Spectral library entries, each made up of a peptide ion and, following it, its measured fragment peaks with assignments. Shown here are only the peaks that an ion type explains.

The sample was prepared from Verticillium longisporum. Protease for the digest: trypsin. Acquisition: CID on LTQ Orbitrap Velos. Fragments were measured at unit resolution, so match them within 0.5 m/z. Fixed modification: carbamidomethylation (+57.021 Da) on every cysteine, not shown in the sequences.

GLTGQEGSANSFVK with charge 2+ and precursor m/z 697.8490
```
246.1:4 y_2
393.5:5 y_3
439.2:5 b_5-H2O
457.4:8 b_5
462.2:9 y_4-H2O
480.3:33 y_4
481.3:6 y_4 13C
568.3:100 b_6-H2O
586.3:13 b_6
594.4:13 y_5
612.9:44 y_12 2+
625.5:4 b_7-H2O
665.5:9 y_6
688.9:66 p-H2O 2+
712.2:3 b_8-H2O
752.6:9 y_7
783.4:3 b_9-H2O
801.3:5 b_9
809.4:57 y_8
938.4:34 y_9
984.5:17 b_11-H2O
1066.6:8 y_10
1123.5:13 y_11
1149.4:4 b_12
1224.7:5 y_12
1230.5:9 b_13-H2O
1231.4:8 b_13-H2O 13C
1248.5:7 b_13
```
Estimated confidence: 99%

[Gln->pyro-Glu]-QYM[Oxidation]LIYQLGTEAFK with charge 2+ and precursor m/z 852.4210
```
365.2:12 y_3
422.1:29 b_3
535.0:38 b_4
536.1:9 b_4 13C
634.3:11 y_6-H2O
648.3:84 b_5
649.3:27 b_5 13C
652.4:44 y_6
747.4:8 y_7-H2O
765.4:22 y_7
811.2:62 b_6
812.0:15 b_6 13C
843.4:25 p-H2O 2+
893.6:39 y_8
1052.5:54 b_8
1056.6:100 y_9
1057.5:27 y_9 13C
1169.7:32 y_10
1210.5:17 b_10
1410.6:21 b_12
1557.6:44 b_13
```
Estimated confidence: 99%